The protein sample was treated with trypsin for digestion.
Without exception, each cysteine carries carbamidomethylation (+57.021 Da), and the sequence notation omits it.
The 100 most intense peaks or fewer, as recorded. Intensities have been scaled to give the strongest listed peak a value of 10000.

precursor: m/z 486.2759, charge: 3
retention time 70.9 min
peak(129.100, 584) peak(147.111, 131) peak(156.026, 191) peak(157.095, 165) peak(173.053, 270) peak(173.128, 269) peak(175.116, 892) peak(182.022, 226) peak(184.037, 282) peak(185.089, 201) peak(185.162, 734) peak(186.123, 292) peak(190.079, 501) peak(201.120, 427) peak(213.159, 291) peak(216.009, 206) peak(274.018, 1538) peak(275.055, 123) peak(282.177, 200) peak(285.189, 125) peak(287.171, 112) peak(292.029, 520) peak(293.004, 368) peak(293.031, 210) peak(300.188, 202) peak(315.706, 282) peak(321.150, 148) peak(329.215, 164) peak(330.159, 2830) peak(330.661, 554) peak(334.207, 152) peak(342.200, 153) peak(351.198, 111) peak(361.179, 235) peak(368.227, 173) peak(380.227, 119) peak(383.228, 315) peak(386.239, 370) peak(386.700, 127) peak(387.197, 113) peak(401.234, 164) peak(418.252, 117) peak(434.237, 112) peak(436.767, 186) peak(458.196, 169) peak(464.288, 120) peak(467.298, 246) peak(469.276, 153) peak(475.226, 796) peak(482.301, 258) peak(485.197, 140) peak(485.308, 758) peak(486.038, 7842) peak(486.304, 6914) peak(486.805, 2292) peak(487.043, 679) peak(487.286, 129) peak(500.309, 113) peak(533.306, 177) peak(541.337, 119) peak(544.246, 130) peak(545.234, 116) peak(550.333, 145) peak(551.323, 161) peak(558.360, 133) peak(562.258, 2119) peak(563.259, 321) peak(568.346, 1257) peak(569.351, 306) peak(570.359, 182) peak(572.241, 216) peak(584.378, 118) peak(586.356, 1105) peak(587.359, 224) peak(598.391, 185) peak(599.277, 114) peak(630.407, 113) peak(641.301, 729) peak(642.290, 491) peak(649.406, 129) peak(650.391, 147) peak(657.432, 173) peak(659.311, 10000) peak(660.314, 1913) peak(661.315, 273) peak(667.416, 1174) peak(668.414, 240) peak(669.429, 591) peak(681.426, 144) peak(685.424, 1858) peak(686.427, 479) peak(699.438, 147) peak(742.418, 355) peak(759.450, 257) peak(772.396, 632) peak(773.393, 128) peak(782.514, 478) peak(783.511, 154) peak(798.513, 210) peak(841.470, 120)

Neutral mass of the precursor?
Applying (m/z − 1.00728) × 3 yields 1455.806 Da.

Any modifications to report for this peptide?
Modifications to report: none.

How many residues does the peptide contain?
The peptide is 14 residues long.

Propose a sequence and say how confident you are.
GKTVVTVLPSNGER
Match confidence: 99%

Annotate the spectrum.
[(186.12, "b2"), (213.16, "int(VL)"), (287.17, "b3"), (321.15, "y6-H2O^2"), (330.16, "y6^2"), (330.66, "y6^2 13C"), (334.21, "b7-H2O^2"), (361.18, "y3"), (368.23, "b4-H2O"), (386.24, "b4"), (386.70, "y7^2"), (458.20, "y4-NH3"), (467.30, "b5-H2O"), (475.23, "y4"), (485.20, "int(PSNGE)"), (544.25, "y5-H2O"), (545.23, "y5-NH3"), (558.36, "a6"), (562.26, "y5"), (563.26, "y5 13C"), (568.35, "b6-H2O"), (569.35, "b6-H2O 13C"), (570.36, "b6-H2O 13C2"), (586.36, "b6"), (587.36, "b6 13C"), (641.30, "y6-H2O"), (642.29, "y6-NH3"), (657.43, "a7"), (659.31, "y6"), (660.31, "y6 13C"), (661.32, "y6 13C2"), (667.42, "b7-H2O"), (668.41, "b7-H2O 13C"), (685.42, "b7"), (686.43, "b7 13C"), (772.40, "y7"), (773.39, "y7 13C"), (798.51, "b8")]

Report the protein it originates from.
Cysteine synthase (cysK, P63870), residues 286 to 299.

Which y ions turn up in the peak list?
y3, y4, y5, y6 and y7.